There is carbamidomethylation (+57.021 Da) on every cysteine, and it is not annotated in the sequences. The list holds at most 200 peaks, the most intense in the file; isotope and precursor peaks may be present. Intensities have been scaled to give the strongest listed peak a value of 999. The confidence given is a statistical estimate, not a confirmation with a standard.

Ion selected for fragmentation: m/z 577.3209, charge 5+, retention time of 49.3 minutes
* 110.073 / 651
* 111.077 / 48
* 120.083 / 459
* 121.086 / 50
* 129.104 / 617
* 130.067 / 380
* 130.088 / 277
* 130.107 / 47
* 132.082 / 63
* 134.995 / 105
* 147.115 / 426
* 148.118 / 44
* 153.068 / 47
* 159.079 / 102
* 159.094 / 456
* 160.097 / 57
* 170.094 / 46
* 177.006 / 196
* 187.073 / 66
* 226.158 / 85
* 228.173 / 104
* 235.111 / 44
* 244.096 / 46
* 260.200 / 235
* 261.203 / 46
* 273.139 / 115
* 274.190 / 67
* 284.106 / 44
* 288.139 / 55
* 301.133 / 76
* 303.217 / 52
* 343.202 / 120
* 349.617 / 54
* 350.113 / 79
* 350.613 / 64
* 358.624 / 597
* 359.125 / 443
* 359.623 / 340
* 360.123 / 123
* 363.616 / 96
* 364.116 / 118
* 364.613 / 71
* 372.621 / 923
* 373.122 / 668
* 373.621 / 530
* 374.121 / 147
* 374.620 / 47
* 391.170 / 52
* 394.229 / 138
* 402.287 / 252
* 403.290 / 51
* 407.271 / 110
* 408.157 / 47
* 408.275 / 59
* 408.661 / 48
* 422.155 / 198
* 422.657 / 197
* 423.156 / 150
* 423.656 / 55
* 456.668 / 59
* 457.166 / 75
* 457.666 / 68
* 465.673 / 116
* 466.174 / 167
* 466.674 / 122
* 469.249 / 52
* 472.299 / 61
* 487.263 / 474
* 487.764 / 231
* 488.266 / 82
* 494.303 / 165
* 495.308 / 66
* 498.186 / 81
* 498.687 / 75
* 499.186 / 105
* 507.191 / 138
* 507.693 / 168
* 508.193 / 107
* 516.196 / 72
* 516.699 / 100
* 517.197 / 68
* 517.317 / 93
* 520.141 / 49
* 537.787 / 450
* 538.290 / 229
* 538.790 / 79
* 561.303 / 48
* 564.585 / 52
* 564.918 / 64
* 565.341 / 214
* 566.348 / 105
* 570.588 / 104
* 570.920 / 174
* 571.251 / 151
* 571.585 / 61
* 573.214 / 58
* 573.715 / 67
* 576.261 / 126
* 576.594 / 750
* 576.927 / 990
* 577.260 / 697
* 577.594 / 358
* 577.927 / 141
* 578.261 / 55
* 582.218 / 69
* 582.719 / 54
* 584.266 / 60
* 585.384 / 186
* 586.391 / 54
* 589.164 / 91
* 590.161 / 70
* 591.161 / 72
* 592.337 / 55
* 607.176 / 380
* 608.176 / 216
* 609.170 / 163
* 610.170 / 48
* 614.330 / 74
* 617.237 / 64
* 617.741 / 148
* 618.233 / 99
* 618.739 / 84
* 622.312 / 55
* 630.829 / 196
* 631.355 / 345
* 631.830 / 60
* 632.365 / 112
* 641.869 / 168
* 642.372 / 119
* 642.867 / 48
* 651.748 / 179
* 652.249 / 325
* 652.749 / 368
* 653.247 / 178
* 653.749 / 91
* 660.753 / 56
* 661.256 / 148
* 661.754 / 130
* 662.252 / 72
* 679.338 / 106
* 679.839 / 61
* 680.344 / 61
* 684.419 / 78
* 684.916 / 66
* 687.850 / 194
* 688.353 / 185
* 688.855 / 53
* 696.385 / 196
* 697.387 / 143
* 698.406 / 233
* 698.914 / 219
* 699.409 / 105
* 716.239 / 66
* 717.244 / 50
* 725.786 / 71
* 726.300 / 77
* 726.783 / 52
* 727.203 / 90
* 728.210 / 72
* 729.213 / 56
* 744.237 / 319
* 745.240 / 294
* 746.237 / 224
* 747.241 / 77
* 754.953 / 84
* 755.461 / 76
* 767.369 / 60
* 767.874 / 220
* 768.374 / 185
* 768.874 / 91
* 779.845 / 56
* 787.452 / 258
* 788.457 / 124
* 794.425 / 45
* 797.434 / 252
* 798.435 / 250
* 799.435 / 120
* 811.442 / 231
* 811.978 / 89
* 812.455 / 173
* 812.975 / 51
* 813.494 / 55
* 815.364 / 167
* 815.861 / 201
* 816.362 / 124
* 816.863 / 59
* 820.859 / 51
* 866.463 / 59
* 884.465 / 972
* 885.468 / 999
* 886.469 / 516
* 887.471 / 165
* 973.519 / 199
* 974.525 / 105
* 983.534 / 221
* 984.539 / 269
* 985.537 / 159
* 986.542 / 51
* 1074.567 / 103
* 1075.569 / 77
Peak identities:
| m/z | ion |
|---|---|
| 120.083 | F immonium |
| 121.086 | F immonium isotope |
| 129.104 | y1-H2O |
| 130.088 | y1-NH3 |
| 130.107 | y1-H2O isotope |
| 147.115 | y1 |
| 148.118 | y1 isotope |
| 159.094 | W immonium |
| 160.097 | W immonium isotope |
| 228.173 | b2 |
| 244.096 | internal-GEG |
| 303.217 | y2 |
| 343.202 | b3 |
| 394.229 | y7²⁺ |
| 402.287 | y3 |
| 403.290 | y3 isotope |
| 469.249 | internal-PNSGL |
| 472.299 | internal-PKFV |
| 487.263 | y9²⁺ |
| 487.764 | y9²⁺ isotope |
| 488.266 | y9²⁺ 2nd isotope |
| 517.317 | y4 |
| 537.787 | y10²⁺ |
| 538.290 | y10²⁺ isotope |
| 538.790 | y10²⁺ 2nd isotope |
| 585.384 | internal-PKFVL |
| 586.391 | internal-PKFVL isotope |
| 592.337 | b11²⁺ |
| 614.330 | y5-NH3 |
| 622.312 | y11-NH3²⁺ |
| 630.829 | y11²⁺ |
| 631.355 | y5 |
| 641.869 | b12²⁺ |
| 642.372 | b12²⁺ isotope |
| 679.338 | y12-NH3²⁺ |
| 679.839 | y12-NH3²⁺ isotope |
| 680.344 | y12-NH3²⁺ 2nd isotope |
| 687.850 | y12²⁺ |
| 688.353 | y12²⁺ isotope |
| 688.855 | y12²⁺ 2nd isotope |
| 698.406 | b13²⁺ |
| 698.914 | b13²⁺ isotope |
| 754.953 | b14²⁺ |
| 755.461 | b14²⁺ isotope |
| 787.452 | y7 |
| 788.457 | y7 isotope |
| 811.442 | b8 |
| 811.978 | b15²⁺ |
| 973.519 | y9 |
| 974.525 | y9 isotope |
| 1074.567 | y10 |
| 1075.569 | y10 isotope |
Call: VKDPNSGLPKFVLINWTGEGVNDVRK
How sure: 99%
Mods: none
Theoretical neutral mass: 2881.5450 Da
Error: +8.0 ppm
Protein match: Drebrin-like protein (DBNL, Q9UJU6)
Organism: Homo sapiens
Neutral mass: 2881.568 Da
Order not shown by the fragments: V1-K2, P4-L8, P9-F11, G18-E19, G20-V21

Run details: Biological source: Homo sapiens. Proteins were digested with trypsin. Acquired with HCD fragmentation.